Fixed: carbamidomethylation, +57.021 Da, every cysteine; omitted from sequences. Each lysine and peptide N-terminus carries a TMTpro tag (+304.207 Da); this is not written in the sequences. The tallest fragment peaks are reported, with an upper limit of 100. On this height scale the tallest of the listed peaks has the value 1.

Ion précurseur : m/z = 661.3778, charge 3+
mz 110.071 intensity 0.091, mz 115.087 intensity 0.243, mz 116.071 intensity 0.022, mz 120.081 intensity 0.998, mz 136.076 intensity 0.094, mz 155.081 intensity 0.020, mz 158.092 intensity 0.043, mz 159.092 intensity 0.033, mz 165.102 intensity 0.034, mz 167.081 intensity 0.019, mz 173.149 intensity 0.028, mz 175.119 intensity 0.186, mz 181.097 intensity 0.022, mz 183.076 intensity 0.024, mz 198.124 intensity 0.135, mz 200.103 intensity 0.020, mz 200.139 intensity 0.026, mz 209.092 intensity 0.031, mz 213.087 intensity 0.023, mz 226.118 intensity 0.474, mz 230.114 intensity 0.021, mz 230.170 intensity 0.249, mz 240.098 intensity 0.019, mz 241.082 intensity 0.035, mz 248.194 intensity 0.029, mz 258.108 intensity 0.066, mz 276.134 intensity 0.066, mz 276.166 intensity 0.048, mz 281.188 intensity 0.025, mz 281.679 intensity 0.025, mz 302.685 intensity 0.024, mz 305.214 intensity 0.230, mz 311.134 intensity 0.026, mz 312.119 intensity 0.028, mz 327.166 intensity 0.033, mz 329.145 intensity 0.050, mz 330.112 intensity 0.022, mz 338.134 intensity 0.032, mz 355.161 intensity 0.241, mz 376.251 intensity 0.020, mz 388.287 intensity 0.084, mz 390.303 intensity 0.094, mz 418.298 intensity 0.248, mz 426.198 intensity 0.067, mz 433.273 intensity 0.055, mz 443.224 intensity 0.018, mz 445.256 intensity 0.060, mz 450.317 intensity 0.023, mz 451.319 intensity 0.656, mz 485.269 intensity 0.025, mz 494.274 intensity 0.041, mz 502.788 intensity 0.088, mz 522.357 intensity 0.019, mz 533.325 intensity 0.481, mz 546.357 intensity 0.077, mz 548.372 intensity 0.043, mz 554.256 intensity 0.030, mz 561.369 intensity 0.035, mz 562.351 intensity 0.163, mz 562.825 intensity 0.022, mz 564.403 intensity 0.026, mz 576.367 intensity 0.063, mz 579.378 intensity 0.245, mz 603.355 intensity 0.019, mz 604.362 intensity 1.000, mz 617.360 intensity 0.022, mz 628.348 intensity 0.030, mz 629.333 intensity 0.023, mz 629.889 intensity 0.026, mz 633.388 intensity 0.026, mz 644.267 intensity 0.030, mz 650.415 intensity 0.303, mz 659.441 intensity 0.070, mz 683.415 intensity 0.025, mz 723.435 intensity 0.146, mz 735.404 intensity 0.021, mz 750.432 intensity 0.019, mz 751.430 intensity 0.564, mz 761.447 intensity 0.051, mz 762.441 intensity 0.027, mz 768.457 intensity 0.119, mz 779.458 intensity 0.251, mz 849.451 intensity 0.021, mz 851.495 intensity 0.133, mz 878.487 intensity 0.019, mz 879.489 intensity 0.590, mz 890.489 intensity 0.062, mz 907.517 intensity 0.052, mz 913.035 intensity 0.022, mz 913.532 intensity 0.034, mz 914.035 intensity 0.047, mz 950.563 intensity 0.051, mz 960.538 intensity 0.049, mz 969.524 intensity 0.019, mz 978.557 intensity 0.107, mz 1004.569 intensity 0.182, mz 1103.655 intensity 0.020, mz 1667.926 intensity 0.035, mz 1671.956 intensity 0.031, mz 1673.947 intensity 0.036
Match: IDAFQVPQEAQK (prob. 0.99)
Elemental formula: C77[13C]14H146N18[15N]4O26
Calculated monoisotopic mass: 1981.1130 Da
Share of listed intensity explained: 76%
Backbone bonds with an ion: 11 of 11
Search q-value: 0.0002
From protein: Utrophin (UTRN, P46939)
Protein positions: 1368-1379
Protein's organism: Homo sapiens
Marked peaks:
- y1, 451.319
- y2, 579.378
- y3, 650.415
- y4, 779.458
- y5, 907.517
- y6, 1004.569
- y6++, 502.788
- b1, 418.298
- b2, 533.325
- b3, 604.362
- b4, 751.430
- b5, 879.489
- b6, 978.557
- y2-H2O, 561.369
- y2-NH3, 562.351
- y2-NH3++, 281.679
- y3-NH3, 633.388
- y4-H2O, 761.447
- y5-NH3, 890.489
- y5-H2O++, 445.256
- y6-NH3++, 494.274
- b6-H2O, 960.538
- a1, 390.303
- a3, 576.367
- a4, 723.435
- a5, 851.495
- a6, 950.563
- internal-PQ-CO, 198.124
- internal-AQ, 200.103
- internal-PQ, 226.118
- internal-QE-CO, 230.114
- internal-QE-H2O, 240.098
- internal-QE, 258.108
- internal-FQ, 276.134
- internal-QEA-H2O, 311.134
- internal-QEA, 329.145
- internal-PQE, 355.161
- internal-PQEA, 426.198
- internal-PQEAQ, 554.256
- imm(F), 120.081
- whole tag, 305.214

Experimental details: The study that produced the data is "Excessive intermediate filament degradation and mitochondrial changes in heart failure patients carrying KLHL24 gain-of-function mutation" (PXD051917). The sample comes from Homo sapiens. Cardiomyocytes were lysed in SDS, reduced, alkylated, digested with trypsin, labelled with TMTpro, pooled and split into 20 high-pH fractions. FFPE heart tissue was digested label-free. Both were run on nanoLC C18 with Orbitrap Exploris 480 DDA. Cleaved with trypsin. Run on Orbitrap Exploris 480, fragmented with HCD.